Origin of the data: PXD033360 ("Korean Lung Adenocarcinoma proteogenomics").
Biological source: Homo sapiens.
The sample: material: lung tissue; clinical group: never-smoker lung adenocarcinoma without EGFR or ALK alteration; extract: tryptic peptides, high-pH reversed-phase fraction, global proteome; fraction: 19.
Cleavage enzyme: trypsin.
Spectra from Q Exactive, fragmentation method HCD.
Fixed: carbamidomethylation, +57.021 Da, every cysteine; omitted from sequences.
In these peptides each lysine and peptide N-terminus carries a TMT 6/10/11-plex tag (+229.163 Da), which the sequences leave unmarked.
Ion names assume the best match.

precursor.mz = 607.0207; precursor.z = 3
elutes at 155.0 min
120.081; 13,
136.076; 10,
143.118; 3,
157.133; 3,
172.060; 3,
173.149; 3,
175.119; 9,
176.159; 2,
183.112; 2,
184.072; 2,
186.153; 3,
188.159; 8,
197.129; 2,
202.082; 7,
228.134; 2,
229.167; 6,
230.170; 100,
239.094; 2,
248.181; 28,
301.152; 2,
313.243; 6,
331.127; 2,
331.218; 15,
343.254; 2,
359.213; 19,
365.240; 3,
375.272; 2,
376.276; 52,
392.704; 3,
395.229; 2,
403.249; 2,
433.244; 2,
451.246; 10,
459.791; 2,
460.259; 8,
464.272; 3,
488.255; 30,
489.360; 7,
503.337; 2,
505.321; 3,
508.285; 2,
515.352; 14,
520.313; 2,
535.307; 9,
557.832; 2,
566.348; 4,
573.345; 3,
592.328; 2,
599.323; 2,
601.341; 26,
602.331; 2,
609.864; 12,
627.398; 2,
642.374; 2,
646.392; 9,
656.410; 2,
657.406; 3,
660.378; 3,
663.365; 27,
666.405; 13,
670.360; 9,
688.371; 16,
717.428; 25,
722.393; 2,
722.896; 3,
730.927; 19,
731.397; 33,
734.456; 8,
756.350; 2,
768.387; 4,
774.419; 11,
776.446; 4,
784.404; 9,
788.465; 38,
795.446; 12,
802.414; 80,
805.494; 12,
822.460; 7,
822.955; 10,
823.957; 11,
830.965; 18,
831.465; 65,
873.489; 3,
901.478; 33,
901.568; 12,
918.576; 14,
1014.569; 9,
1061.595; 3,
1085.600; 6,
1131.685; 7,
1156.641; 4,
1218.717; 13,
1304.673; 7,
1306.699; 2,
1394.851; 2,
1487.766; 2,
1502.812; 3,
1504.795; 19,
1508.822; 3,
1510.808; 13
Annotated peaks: 376.276: y_1, 734.456: y_4, 805.494: y_5, 403.249: y_5^2, 918.576: y_6, 459.791: y_6^2, 1131.685: y_8, 566.348: y_8^2, 1218.717: y_9, 609.864: y_9^2, 666.405: y_10^2, 730.927: y_11^2, 359.213: b_1, 488.255: b_2, 601.341: b_3, 688.371: b_4, 802.414: b_5, 901.478: b_6, 1014.569: b_7, 1085.600: b_8, 1156.641: b_9, 722.393: b_11^2, 515.352: y_2-NH3, 646.392: y_3-NH3, 717.428: y_4-NH3, 788.465: y_5-NH3, 557.832: y_8-NH3^2, 657.406: y_10-H2O^2, 670.360: b_4-H2O, 784.404: b_5-H2O, 331.218: a_1, 460.259: a_2, 573.345: a_3, 660.378: a_4, 774.419: a_5, 873.489: a_6, 184.072: int. SN-H2O, 202.082: int. SN, 301.152: int. SNV, 230.170: tag ion, 722.896: b_11^2 isotope
Rank 1: EELSNVLAAMRK
Conf.: secure, 99%
Formula: C73[13C]8H141N19[15N]2O23S
Calculated mass: 1818.0439 Da
Precursor error: -2.0 ppm
Intensity explained: 60%
Organism: Homo sapiens
Order taken from the database: M10-R11